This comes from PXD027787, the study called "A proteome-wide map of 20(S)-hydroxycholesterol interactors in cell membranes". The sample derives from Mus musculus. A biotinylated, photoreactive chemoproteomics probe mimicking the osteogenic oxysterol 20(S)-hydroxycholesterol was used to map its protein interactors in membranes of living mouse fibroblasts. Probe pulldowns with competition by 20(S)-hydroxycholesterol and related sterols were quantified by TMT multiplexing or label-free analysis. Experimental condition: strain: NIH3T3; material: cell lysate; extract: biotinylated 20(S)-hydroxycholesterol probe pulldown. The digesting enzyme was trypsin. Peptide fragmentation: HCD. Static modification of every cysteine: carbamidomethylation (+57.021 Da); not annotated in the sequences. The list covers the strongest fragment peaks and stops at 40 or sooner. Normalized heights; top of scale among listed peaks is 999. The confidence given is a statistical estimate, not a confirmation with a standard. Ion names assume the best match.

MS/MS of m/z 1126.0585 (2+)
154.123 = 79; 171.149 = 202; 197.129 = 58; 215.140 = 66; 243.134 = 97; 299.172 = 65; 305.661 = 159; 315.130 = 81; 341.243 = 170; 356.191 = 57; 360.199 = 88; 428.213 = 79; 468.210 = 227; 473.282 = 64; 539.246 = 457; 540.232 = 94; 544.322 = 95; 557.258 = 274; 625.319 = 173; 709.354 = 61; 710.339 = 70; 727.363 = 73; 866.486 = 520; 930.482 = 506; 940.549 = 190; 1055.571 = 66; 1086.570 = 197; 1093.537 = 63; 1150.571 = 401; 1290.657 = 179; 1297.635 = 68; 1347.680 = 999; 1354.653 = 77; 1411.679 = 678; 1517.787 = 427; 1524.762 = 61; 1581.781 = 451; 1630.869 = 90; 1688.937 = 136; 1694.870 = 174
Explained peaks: a2 at 215.140, b2 at 243.134, internal NAL at 299.172, internal ENA at 315.130, internal NALG at 356.191, y3 at 360.199, internal LENA at 428.213, b4-H2O at 468.210, y4 at 473.282, b5-H2O at 539.246, b5-NH3 at 540.232, y5 at 544.322, b5 at 557.258, b7-H2O at 709.354, b7-NH3 at 710.339, b7 at 727.363, y9-CH4SO at 866.486, y9 at 930.482, y11-CH4SO at 1086.570, y10 at 1093.537, y11 at 1150.571, y13-CH4SO at 1290.657, y12 at 1297.635, y14-CH4SO at 1347.680, y13 at 1354.653, y14 at 1411.679, y16-CH4SO at 1517.787, y15 at 1524.762, y16 at 1581.781, y17-CH4SO at 1630.869, y17 at 1694.870
Sequence: ELENALGIGGFGYPAM(ox)AAINAR
Posterior probability: 0.99
Not ruled out: none
Calculated monoisotopic mass: 2250.1103 Da | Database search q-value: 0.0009 | Organism: Mus musculus | Peptide ends: one end was not made by the enzyme | Stretches of unproven order: E1-L2, E3-A5, P14-A17, N20-R22